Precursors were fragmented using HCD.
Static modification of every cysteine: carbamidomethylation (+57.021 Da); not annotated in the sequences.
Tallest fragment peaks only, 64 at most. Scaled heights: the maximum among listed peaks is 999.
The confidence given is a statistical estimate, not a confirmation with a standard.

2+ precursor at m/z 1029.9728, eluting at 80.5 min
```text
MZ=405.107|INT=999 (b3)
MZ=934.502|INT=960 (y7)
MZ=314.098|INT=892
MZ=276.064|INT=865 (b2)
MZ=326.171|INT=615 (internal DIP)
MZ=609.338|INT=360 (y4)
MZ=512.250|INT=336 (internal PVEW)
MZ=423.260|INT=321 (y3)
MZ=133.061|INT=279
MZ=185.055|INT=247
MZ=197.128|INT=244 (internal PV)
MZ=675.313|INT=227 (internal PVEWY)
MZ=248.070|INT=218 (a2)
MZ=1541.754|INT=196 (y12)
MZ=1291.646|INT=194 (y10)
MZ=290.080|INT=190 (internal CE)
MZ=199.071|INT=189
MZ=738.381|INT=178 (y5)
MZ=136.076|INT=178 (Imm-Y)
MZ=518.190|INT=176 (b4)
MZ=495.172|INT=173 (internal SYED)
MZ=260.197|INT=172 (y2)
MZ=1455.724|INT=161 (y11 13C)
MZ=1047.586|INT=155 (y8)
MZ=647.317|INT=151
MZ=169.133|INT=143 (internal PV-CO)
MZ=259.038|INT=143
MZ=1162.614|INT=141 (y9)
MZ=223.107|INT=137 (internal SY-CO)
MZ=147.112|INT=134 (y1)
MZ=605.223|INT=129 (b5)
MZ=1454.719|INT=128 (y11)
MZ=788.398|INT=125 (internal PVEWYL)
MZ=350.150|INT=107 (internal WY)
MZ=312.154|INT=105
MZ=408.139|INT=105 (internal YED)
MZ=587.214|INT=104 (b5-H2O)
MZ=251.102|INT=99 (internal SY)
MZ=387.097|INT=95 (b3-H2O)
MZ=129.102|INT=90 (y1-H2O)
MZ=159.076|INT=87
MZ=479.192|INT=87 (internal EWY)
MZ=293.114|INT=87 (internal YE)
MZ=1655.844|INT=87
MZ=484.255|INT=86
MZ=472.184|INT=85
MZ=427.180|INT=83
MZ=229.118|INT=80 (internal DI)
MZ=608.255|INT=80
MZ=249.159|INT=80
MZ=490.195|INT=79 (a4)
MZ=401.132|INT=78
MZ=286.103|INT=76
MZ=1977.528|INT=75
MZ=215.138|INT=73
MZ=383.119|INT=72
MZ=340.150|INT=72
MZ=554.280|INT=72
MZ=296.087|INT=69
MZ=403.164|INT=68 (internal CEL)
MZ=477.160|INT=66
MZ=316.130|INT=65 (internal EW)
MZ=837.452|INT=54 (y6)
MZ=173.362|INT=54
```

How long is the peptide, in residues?
It contains 16 residues.

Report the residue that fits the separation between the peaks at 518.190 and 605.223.
The gap is 87.033, which matches serine (S), residue mass 87.032.

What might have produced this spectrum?
DCELSYEDIPVEWYLK [99%]

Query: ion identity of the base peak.
m/z 405.107: b3, the first 3 residues (DCE), charge 1+.